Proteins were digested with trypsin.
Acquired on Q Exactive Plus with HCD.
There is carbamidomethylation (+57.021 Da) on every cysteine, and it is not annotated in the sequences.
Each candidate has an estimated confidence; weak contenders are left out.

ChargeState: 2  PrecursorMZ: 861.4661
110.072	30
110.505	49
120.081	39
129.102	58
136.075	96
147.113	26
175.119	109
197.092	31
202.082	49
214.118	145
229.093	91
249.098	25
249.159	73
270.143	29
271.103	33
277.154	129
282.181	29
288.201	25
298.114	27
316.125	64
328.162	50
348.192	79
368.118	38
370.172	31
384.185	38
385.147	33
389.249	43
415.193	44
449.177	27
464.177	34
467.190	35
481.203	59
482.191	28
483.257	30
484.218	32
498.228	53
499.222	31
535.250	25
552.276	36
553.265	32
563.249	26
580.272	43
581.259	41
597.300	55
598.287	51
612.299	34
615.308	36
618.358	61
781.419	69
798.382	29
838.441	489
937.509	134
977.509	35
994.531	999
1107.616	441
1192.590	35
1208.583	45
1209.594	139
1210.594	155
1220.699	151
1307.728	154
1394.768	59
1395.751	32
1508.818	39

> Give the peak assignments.
- y1+ +R, 175.119
- y2+ +L, 288.201
- y3+ +T, 389.249
- y5+ +TQ, 618.358
- y6+ +Y, 781.419
- y7+ +G, 838.441
- y8+ +V, 937.509
- y9+ +G, 994.531
- y10+ +I, 1107.616
- y11+ +L, 1220.699
- y12+ +S, 1307.728
- y13+ +S, 1394.768
- y14+ +N, 1508.818
- b2+ +VN, 214.118
- b3+ +N, 328.162
- b4+ +S, 415.193
- b6+ +SL, 615.308
- y9-NH3+, 977.509
- b2-NH3+, 197.092
- b5-H2O+, 484.218
- b6-H2O+, 597.300
- b6-NH3+, 598.287
- int(NS), 202.082
- int(NN), 229.093
- int(NNS-H2O), 298.114
- int(NNS), 316.125
- imm(Y), 136.075

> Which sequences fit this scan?
VNNSSLIGVGYTQTLR (near certain, 99%)

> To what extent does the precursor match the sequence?
The expected m/z is 861.4627, making the error +4.0 ppm.

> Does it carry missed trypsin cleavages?
No.

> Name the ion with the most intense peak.
m/z 994.531 is labelled y9+, which refers to the last 9 residues (GVGYTQTLR), charge 1+.